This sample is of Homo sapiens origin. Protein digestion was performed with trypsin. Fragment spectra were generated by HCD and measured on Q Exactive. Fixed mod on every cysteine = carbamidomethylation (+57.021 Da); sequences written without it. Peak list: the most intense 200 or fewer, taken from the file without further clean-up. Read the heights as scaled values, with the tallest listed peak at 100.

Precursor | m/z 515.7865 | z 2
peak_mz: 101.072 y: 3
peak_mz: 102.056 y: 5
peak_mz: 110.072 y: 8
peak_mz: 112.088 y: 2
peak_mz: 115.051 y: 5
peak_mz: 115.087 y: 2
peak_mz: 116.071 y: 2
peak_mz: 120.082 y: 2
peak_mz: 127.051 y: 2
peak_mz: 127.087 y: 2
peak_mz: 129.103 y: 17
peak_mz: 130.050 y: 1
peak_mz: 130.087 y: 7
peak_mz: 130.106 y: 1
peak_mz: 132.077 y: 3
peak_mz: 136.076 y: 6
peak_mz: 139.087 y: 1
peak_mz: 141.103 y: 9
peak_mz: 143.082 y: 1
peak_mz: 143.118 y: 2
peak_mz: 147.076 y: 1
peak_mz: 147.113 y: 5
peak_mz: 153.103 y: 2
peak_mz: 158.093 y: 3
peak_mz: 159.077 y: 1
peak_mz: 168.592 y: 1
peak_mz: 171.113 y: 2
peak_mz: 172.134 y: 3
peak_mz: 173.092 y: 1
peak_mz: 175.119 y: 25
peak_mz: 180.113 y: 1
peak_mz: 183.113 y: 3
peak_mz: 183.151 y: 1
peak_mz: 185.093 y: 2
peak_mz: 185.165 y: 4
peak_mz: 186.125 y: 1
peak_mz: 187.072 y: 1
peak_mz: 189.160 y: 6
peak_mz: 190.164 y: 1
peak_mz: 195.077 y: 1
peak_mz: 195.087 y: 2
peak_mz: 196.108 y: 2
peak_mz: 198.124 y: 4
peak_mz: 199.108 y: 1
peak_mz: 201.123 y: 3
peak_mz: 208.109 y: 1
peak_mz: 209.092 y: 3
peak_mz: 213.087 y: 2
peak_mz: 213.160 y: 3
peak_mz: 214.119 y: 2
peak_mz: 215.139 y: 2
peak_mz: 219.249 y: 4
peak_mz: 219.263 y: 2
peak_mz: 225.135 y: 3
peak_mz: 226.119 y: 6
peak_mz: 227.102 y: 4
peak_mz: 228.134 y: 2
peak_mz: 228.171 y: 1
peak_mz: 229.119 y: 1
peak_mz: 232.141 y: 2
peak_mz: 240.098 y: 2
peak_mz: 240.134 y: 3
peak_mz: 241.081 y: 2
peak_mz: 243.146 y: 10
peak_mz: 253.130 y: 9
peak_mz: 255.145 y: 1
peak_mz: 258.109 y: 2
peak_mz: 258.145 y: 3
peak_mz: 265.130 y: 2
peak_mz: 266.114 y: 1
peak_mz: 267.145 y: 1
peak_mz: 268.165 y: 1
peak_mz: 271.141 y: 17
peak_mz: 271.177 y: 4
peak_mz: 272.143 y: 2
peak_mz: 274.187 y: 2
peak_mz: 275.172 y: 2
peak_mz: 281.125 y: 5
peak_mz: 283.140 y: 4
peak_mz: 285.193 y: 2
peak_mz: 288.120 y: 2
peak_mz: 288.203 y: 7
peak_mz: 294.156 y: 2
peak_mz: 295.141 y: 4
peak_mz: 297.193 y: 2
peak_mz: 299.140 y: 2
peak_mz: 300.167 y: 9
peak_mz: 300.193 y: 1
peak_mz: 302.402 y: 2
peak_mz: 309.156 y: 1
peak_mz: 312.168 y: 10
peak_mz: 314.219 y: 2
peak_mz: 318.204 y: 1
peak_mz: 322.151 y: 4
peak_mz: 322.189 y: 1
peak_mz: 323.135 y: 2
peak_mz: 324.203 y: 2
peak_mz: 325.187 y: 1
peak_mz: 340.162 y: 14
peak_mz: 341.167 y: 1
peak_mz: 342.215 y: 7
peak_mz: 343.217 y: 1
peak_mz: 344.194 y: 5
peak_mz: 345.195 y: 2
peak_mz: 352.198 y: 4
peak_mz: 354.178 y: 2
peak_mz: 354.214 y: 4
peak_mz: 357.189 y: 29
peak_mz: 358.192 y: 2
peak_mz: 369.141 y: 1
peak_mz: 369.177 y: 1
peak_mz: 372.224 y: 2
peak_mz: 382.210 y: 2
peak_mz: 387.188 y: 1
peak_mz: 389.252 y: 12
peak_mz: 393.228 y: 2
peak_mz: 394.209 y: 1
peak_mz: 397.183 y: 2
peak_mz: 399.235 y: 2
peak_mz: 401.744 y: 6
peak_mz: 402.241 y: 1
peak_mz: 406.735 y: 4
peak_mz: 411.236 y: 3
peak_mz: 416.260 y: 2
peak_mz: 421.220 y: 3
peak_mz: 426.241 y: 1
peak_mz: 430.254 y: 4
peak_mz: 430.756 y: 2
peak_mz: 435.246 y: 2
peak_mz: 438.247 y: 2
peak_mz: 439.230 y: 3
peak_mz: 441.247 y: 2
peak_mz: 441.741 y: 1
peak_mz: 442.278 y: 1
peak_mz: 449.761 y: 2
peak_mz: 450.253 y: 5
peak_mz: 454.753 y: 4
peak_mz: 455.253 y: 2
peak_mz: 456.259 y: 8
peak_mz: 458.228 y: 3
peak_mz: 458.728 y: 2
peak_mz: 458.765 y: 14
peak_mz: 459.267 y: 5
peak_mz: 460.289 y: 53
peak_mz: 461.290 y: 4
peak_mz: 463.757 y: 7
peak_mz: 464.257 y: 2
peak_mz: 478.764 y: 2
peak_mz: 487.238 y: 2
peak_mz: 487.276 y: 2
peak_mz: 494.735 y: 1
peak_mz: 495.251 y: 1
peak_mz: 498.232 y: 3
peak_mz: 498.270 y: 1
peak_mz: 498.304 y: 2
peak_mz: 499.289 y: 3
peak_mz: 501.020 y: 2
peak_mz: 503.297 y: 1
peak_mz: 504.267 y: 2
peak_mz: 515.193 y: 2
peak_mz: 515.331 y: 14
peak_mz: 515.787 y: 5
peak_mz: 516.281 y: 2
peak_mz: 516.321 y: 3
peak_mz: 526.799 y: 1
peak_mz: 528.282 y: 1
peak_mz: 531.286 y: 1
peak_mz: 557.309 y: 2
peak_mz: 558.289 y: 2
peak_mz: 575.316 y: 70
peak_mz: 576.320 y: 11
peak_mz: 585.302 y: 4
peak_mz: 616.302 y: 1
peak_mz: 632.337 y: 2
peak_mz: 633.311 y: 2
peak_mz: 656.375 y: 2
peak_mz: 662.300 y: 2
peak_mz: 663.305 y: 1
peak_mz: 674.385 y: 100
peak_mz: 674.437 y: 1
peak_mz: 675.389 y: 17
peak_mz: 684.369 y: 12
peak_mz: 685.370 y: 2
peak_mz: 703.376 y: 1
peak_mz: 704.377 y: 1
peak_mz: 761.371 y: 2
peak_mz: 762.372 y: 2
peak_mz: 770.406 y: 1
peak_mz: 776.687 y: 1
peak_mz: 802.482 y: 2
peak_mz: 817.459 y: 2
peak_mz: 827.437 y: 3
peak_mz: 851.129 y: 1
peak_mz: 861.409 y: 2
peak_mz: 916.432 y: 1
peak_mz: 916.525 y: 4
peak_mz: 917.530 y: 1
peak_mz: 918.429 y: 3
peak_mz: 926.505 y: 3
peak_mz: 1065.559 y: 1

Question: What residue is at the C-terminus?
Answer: That is arginine (R).

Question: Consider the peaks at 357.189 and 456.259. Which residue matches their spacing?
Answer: The residue mass of valine (V) is 99.068, which matches the gap of 99.070.

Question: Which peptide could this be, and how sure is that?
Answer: NK(gg)VDATLR
Est. probability: 99%

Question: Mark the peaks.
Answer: R-NH3 immonium = 112.088 | y_1-NH3 = 158.093 | int(DA-CO) = 159.077 | int(AT) = 173.092 | y_1 = 175.119 | int(DA) = 187.072 | int(TL) = 215.139 | y_2-NH3 = 271.177 | int(DAT) = 288.120 | y_2 = 288.203 | int(K(gg)V-CO) = 314.219 | b_2-NH3 = 340.162 | b_2-NH3 isotope = 341.167 | int(K(gg)V) = 342.215 | int(K(gg)V) isotope = 343.217 | b_2 = 357.189 | b_2 isotope = 358.192 | y_3-NH3 = 372.224 | int(VDAT) = 387.188 | y_3 = 389.252 | b_3-H2O = 438.247 | b_3-NH3 = 439.230 | y_4-H2O = 442.278 | y_7-H2O 2+ = 449.761 | y_7-NH3 2+ = 450.253 | b_3 = 456.259 | y_7 2+ = 458.765 | y_7 2+ isotope = 459.267 | y_4 = 460.289 | y_4 isotope = 461.290 | p 2+ = 515.787 | int(K(gg)VDA) = 528.282 | y_5-H2O = 557.309 | y_5-NH3 = 558.289 | y_5 = 575.316 | y_5 isotope = 576.320 | y_6-H2O = 656.375 | y_6 = 674.385 | y_6 isotope = 675.389 | y_7 = 916.525 | y_7 isotope = 917.530

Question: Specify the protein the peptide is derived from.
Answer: p53-induced death domain-containing protein 1 (PIDD1, Q9HB75), residues 638 to 645.

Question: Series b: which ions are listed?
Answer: b2 and b3.